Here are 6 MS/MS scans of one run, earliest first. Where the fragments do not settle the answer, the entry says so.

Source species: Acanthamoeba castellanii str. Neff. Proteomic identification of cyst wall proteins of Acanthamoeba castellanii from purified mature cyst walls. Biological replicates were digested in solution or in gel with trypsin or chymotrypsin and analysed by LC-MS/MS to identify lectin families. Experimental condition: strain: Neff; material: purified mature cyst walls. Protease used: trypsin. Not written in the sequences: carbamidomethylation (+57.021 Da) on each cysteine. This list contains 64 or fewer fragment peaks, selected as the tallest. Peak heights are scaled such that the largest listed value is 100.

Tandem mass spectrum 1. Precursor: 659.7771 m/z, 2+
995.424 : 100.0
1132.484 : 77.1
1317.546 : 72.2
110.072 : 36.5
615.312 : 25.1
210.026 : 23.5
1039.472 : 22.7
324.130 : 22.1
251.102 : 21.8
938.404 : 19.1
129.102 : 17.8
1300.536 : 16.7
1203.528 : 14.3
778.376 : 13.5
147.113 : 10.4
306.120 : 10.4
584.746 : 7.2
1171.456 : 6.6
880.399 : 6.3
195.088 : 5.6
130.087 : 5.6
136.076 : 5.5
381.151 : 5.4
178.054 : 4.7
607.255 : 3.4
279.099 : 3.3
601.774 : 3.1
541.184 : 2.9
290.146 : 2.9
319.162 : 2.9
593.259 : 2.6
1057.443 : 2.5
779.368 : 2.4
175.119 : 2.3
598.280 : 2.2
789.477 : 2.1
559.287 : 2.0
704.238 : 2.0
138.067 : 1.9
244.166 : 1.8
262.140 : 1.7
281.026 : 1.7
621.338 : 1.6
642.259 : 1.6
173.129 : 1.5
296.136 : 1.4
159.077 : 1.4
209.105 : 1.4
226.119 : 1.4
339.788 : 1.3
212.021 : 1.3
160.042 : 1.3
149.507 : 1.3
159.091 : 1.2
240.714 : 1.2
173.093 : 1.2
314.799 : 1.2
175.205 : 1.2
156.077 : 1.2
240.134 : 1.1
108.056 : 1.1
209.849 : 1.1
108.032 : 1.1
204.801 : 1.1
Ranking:
* DAHGCYPVERD, probability 0.99
Modified residues: only the fixed ones
Theoretical neutral mass: 1317.5408 Da
Intensity explained: 57%
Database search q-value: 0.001
Specificity: one end was not made by the enzyme
Peak labels:
mz,ion
290.15,y2 +RD
615.31,y5 +PVE
778.38,y6 +Y
938.40,y7 +C
995.42,y8 +G
1132.48,y9 +H
1203.53,y10 +A
324.13,b3 +DAH
381.15,b4 +G
541.18,b5 +C
593.26,b10^2
598.28,y5-NH3
306.12,b3-H2O
584.75,b10-NH3^2
159.08,a2
296.14,a3
195.09,int(HG)
209.11,int(AH)
110.07,immonium H
136.08,immonium Y

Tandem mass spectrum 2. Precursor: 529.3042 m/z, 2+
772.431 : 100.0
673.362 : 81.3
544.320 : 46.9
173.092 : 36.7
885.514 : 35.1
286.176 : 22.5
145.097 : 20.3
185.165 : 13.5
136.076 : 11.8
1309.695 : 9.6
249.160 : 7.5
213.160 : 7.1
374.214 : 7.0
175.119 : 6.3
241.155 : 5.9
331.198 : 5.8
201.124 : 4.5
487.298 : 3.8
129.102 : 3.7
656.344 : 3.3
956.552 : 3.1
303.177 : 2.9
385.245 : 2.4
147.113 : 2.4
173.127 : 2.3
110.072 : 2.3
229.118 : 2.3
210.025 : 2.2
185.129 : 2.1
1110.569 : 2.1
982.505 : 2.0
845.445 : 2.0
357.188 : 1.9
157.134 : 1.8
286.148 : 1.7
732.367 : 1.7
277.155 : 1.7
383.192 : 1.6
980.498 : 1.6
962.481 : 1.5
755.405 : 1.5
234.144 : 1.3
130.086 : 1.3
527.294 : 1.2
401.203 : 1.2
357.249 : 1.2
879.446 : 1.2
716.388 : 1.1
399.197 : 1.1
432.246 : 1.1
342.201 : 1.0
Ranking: unknown

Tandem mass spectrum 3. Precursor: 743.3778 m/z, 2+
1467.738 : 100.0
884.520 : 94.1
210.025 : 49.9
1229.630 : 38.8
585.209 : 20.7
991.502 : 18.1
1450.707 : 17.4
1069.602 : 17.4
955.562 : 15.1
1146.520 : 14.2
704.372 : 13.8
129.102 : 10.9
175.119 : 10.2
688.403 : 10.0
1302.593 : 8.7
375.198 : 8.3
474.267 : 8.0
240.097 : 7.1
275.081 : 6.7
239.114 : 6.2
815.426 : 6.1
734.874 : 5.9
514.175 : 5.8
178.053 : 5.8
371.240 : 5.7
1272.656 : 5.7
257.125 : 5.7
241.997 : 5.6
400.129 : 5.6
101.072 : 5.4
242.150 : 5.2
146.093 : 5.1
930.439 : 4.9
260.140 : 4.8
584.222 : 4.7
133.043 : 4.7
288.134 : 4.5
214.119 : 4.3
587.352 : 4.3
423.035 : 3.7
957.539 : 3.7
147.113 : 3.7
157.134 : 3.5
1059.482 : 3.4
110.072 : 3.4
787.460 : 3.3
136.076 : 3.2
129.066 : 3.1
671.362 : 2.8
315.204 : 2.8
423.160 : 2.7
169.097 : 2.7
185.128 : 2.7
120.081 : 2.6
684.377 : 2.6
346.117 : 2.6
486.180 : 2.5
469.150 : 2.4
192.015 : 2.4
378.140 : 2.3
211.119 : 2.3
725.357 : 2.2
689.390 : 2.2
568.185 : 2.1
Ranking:
* QQCNAPVTLVAER, probability 0.99
Modified residues: only the fixed ones
Theoretical neutral mass: 1484.7406 Da
Intensity explained: 44%
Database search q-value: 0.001
Protein: Universal stress domain containing protein (ACA1_376810, L8HIJ5)
Specificity: one end was not made by the enzyme
Peak labels:
mz,ion
175.12,y1 +R
375.20,y3 +AE
474.27,y4 +V
587.35,y5 +L
688.40,y6 +T
787.46,y7 +V
884.52,y8 +P
955.56,y9 +A
1069.60,y10 +N
1229.63,y11 +C
257.13,b2 +QQ
239.11,b2-H2O
240.10,b2-NH3
400.13,b3-NH3
514.18,b4-NH3
584.22,b5-H2O
585.21,b5-NH3
101.07,a1
169.10,int(AP)
275.08,int(CN)
346.12,int(CNA)
133.04,immonium C(cam)

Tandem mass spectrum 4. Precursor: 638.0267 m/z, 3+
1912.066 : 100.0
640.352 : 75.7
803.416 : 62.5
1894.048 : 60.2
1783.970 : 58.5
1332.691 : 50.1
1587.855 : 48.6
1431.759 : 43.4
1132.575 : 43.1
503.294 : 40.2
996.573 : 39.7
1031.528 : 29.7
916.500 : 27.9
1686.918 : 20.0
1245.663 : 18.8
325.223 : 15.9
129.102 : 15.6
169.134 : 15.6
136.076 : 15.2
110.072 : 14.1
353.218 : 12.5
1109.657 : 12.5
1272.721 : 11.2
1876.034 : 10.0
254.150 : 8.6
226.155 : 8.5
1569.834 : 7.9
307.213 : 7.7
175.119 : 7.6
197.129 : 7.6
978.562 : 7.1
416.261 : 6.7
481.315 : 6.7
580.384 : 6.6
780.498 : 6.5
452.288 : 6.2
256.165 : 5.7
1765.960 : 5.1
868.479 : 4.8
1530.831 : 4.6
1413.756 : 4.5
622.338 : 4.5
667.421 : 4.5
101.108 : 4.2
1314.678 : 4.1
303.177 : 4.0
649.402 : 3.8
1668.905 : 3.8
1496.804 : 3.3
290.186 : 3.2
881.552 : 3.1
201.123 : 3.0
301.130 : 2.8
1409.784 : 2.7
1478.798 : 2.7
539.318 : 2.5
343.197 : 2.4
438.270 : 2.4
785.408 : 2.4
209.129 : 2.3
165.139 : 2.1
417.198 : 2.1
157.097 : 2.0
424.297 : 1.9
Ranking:
* KPVGVVSLTDICHSLQR isolated at M+3, probability 0.90
Modified residues: only the fixed ones
Theoretical neutral mass: 1908.0251 Da
Intensity explained: 31%
Protein: CBS domain containing protein (ACA1_077280, L8GM13)
Peak labels:
mz,ion
175.12,y1 +R
303.18,y2 +Q
416.26,y3 +L
503.29,y4 +S
640.35,y5 +H
226.16,b2 +KP
325.22,b3 +V
481.32,b5 +GV
580.38,b6 +V
780.50,b8 +SL
881.55,b9 +T
996.57,b10 +D
1109.66,b11 +I
622.34,y5-H2O
209.13,b2-NH3
307.21,b3-H2O
649.40,b7-H2O
978.56,b10-H2O
101.11,a1
254.15,int(PVG)
256.17,int(VGV)
343.20,int(GVVS)
353.22,int(PVGV)
417.20,int(SLTD)
452.29,int(PVGVV)
539.32,int(PVGVVS)
110.07,immonium H

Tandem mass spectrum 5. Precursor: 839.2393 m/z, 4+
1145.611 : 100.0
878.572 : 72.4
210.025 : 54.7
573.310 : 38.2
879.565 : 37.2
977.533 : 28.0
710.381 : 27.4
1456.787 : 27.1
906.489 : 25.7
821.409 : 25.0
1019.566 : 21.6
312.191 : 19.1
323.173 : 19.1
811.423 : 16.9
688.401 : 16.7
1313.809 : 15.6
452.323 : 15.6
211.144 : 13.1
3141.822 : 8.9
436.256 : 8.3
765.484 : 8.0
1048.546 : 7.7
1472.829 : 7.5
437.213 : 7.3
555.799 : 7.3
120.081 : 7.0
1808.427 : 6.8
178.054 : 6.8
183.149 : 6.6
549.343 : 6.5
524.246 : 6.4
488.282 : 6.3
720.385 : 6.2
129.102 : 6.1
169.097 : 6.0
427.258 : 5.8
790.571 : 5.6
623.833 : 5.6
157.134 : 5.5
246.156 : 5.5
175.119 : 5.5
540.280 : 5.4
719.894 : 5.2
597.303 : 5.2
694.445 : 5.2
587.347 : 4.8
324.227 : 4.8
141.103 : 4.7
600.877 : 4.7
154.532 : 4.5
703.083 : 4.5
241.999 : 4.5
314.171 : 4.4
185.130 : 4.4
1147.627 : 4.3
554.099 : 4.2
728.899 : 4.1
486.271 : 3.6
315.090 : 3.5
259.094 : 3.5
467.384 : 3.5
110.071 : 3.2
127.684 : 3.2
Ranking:
* IAELKPLIPPQILVEELPLTPASTTTVLEAR isolated at M+1, probability 0.99
Modified residues: none
Theoretical neutral mass: 3351.9269 Da
Intensity explained: 59%
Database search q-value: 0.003
Protein: 3-deoxy-7-phosphoheptulonate synthase (ACA1_400380, L8GIG5)
Peak labels:
mz,ion
175.12,y1 +R
246.16,y2 +A
488.28,y4 +LE
587.35,y5 +V
688.40,y6 +T
977.53,y9 +STT
1048.55,y10 +A
1145.61,y11 +P
573.31,y11^2
623.83,y12^2 +T
1456.79,y14 +PL
728.90,y14^2
185.13,b2 +IA
314.17,b3 +E
427.26,b4 +L
765.48,b7 +KPL
878.57,b8 +I
600.88,b11^2 +PPQ
1313.81,b12 +I
719.89,y14-H2O^2
720.39,y14-NH3^2
157.13,a2
141.10,int(PA-CO)
169.10,int(PA)
183.15,int(PL-CO)
211.14,int(PL)
259.09,int(EE)
312.19,int(PLT)
323.17,int(PPQ)
324.23,int(PLI)
436.26,int(IPPQ)
452.32,int(LKPL)

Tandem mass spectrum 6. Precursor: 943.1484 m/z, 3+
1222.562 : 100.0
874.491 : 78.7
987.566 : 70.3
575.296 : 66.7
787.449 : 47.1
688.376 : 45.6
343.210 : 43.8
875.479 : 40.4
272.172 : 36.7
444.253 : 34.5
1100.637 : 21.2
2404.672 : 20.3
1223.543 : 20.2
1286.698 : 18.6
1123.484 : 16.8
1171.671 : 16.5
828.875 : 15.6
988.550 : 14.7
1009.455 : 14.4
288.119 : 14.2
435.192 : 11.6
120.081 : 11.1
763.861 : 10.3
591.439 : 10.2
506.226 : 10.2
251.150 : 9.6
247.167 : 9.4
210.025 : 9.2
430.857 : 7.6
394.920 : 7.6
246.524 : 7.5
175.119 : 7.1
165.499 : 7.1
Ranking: no reliable match